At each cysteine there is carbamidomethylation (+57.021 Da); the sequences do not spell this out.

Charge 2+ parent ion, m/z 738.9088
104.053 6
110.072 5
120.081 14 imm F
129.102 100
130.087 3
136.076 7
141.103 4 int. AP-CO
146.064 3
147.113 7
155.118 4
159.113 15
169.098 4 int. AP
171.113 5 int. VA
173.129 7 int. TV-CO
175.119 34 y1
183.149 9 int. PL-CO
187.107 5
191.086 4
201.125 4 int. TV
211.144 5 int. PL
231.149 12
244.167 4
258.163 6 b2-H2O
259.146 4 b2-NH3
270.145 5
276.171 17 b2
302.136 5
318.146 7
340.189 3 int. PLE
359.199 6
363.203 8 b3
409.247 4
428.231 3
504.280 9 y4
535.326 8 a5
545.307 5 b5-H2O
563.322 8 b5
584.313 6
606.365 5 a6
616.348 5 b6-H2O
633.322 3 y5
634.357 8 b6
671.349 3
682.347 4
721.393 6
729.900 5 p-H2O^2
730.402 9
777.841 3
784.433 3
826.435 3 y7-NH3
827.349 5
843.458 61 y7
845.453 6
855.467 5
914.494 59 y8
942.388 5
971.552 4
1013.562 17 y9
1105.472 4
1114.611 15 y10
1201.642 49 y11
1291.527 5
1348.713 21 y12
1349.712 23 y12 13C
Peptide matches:
  KFSTVAPLETLDR (confidence 99%)
Mods: none | Monoisotopic mass: 1475.7984 Da | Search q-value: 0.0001 | From protein: Adipocyte enhancer-binding protein 1 (Aebp1, Q640N1) | Species: Mus musculus | Neutral mass: 1475.803 Da | Order not shown by the fragments: P7-L8, T10-D12

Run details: The biological source of the sample is Mus musculus. Sample conditions: strain: B16F10; material: cells; genotype: stable expression of TurboID-MFN2; extract: streptavidin pull-down of biotinylated proteins. The proteins were cleaved with trypsin. Run on Q Exactive, fragmented with HCD.